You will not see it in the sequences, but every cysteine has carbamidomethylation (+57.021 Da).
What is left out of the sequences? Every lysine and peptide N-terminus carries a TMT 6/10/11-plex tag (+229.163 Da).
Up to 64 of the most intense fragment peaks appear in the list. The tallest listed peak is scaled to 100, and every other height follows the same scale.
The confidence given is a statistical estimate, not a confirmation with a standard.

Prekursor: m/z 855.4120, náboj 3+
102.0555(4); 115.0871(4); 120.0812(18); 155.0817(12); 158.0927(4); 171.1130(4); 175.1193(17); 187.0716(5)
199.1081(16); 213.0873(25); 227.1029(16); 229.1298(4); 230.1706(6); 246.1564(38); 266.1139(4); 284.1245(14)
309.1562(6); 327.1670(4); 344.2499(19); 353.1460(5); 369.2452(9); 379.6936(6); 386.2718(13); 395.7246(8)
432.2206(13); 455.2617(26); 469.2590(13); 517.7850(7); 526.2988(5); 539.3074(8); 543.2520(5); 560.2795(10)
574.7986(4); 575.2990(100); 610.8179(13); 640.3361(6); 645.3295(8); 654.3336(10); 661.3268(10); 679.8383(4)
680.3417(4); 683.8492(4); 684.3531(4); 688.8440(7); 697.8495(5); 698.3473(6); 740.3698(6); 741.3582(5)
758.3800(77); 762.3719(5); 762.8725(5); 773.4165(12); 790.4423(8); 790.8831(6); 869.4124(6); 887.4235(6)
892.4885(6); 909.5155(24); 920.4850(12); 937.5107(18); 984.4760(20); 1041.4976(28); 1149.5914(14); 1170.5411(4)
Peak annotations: y_1 (175.1193); y_2 (246.1564); y_4 (432.2206); y_5 (560.2795); y_6 (661.3268); y_7 (758.3800); y_7²⁺ (379.6936); y_8 (887.4235); y_9 (984.4760); y_10 (1041.4976); y_11 (1170.5411); b_1 (386.2718); b_5 (790.4423); b_5²⁺ (395.7246); b_6 (937.5107); b_6²⁺ (469.2590); b_7²⁺ (517.7850); b_8 (1149.5914); b_8²⁺ (575.2990); b_9²⁺ (610.8179); b_10²⁺ (654.3336); b_11²⁺ (697.8495); b_12²⁺ (762.3719); b_13²⁺ (790.8831); y_1-NH3 (158.0927); y_2-NH3 (229.1298); y_5-NH3 (543.2520); y_7-H2O (740.3698); y_7-NH3 (741.3582); y_8-H2O (869.4124); b_5-NH3 (773.4165); b_6-NH3 (920.4850); b_10-H2O²⁺ (645.3295); b_11-H2O²⁺ (688.8440); a_6 (909.5155); int GP (155.0817); int PT-CO (171.1130); int DA (187.0716); int PT (199.1081); int PD (213.0873); int PE (227.1029); int PDA (284.1245); int PTQ-H2O (309.1562); int PTQ (327.1670); Imm-E (102.0555); Imm-F (120.0812); cleaved tag (230.1706); b_11²⁺+i (698.3473); b_12²⁺+i (762.8725)
Best match: RPYSGFPDASSEGPEPTQGEAR, probability 99%
Backbone bonds with an ion: 17 of 21 | Source protein: Caveolae-associated protein 1 (Cavin1, O54724) | Protein positions: 11-32 | Cleavage: one end was not made by the enzyme | Residues whose order the peaks leave open: P2-G5, G19-E20

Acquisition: The origin of the sample is Mus musculus. Sample conditions: strain: C57BL/6 background; material: tibialis anterior muscle; health: mixed: healthy and Duchenne muscular dystrophy models; time: 16 weeks of age; multiplexed genotypes: wild type, mdx, mdx52 (3 mice each); fraction: IEF fraction 44. Enzymatic digestion was performed using trypsin. Acquired on Q Exactive with HCD.